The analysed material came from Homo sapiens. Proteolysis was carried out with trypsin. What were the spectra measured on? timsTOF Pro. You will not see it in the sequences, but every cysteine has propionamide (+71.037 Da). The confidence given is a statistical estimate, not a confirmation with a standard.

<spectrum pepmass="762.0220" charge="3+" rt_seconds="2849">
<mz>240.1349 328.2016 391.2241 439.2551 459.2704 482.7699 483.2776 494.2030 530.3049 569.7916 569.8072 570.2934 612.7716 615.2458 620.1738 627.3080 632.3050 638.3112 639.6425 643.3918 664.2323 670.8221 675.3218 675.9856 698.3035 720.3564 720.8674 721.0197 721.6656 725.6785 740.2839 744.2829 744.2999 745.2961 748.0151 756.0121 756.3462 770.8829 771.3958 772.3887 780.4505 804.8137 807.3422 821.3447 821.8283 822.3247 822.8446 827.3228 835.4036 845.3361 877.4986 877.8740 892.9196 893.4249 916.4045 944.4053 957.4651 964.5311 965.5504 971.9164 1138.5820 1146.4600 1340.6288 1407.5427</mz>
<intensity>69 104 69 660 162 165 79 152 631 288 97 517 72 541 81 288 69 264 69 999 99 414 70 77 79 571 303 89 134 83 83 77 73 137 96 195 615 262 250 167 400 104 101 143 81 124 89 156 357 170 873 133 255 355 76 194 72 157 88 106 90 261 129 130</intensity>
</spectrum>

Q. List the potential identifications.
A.
1. [-17.0265]-QMEKDETVSDCSPHIANIGR	high

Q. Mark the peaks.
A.
- y3-NH3, 328.2016
- y8++, 439.2551
- y4, 459.2704
- y9++, 482.7699
- y5, 530.3049
- y10++, 569.7916
- b5, 615.2458
- y11++, 627.3080
- y17+++, 638.3112
- y6, 643.3918
- y12++, 670.8221
- y13++, 720.3564
- b6, 744.2829
- parent-H2O+++, 756.0121
- parent-NH3+++, 756.3462
- y14++, 770.8829
- y7, 780.4505
- b7-H2O, 827.3228
- y15++, 835.4036
- b7, 845.3361
- y8, 877.4986
- b15++, 877.8740
- y16++, 892.9196
- y16++ 13C, 893.4249
- a8, 916.4045
- b8, 944.4053
- y9, 964.5311
- y10, 1138.5820
- b10, 1146.4600
- y12, 1340.6288
- b12, 1407.5427